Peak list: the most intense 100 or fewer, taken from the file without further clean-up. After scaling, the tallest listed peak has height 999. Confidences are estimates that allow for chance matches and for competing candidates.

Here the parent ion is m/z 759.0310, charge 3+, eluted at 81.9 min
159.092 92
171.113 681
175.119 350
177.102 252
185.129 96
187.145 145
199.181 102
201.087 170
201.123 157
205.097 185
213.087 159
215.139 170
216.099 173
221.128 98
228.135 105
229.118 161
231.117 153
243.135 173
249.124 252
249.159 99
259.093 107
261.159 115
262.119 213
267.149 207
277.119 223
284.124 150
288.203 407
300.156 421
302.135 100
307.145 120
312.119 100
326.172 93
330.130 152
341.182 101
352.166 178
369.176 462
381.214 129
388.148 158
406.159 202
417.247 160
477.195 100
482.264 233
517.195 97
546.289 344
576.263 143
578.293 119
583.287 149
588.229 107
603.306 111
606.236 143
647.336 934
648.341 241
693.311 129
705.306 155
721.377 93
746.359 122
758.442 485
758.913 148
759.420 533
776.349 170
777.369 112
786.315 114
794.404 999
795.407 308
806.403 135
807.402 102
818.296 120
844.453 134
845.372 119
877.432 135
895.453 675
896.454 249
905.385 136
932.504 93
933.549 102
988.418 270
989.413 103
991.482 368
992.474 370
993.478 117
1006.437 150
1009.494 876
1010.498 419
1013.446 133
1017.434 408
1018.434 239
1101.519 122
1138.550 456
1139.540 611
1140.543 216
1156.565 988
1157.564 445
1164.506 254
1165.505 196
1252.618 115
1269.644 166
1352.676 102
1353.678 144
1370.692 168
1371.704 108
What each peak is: 171.113 [b2] | 175.119 [y1] | 187.145 [internal TI-CO] | 201.087 [internal EA] | 201.123 [internal VE-CO] | 215.139 [internal TI] | 216.099 [internal NT] | 221.128 [internal TF-CO] | 229.118 [internal VE] | 243.135 [internal EI] | 249.124 [internal TF] | 259.093 [internal EE] | 261.159 [internal IF] | 262.119 [internal FN] | 277.119 [internal EF] | 284.124 [internal AET-H2O] | 288.203 [y2] | 300.156 [b3] | 302.135 [internal AET] | 312.119 [internal EEA-H2O] | 330.130 [internal EEA] | 388.148 [internal EFE-H2O] | 406.159 [internal EFE] | 417.247 [y3] | 477.195 [internal FEEA] | 546.289 [y4] | 576.263 [b5] | 647.336 [y5] | 648.341 [y5 isotope] | 705.306 [b6] | 776.349 [b7] | 794.404 [y6] | 795.407 [y6 isotope] | 895.453 [y7] | 896.454 [y7 isotope] | 905.385 [b8] | 988.418 [b9-H2O] | 989.413 [b9-H2O isotope] | 991.482 [y8-H2O] | 992.474 [y8-NH3] | 993.478 [y8-NH3 isotope] | 1006.437 [b9] | 1009.494 [y8] | 1010.498 [y8 isotope] | 1101.519 [b10-H2O] | 1138.550 [y9-H2O] | 1139.540 [y9-NH3] | 1140.543 [y9-NH3 isotope] | 1156.565 [y9] | 1157.564 [y9 isotope] | 1252.618 [y10-NH3] | 1269.644 [y10] | 1352.676 [y11-H2O] | 1353.678 [y11-NH3] | 1370.692 [y11] | 1371.704 [y11 isotope]
Call: AVEFEEAETIFNTFTEEIR [very high]
Error: +0.9 ppm
Share of listed intensity explained: 68%
Backbone bonds with an ion: 16 of 18
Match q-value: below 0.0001
Measured neutral mass: 2274.071 Da
Residues whose order the peaks leave open: A1-V2, F4-E5
Apparently also in the isolation window: GFFFGDFDAMFSK (2+), giving 205.097 [b2] | 352.166 [b3] | 381.214 [y3] | 583.287 [y5] | 1017.434 [y9] | 1164.506 [y10]

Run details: The origin of the sample is Maribacter sp. MAR_2009_72. The study asks how particle-associated Maribacter strains degrade laminarin without a canonical polysaccharide utilization locus. Maribacter sp. MAR_2009_72 was grown on limiting casamino acids alone or with added laminarin, glucose or galactose, in triplicate cultures, and whole-cell proteomes were compared. Sample conditions: strain: MAR_2009_72 (DSM 29384); material: cells; medium: HaHa_100V with 0.3 g/L casamino acids; treatment: galactose; dose: 2 g/L; time: harvest at OD600 0.25. The peptides come from proteins digested with trypsin. The fragmentation method was HCD, and the measurements were made on Q Exactive HF.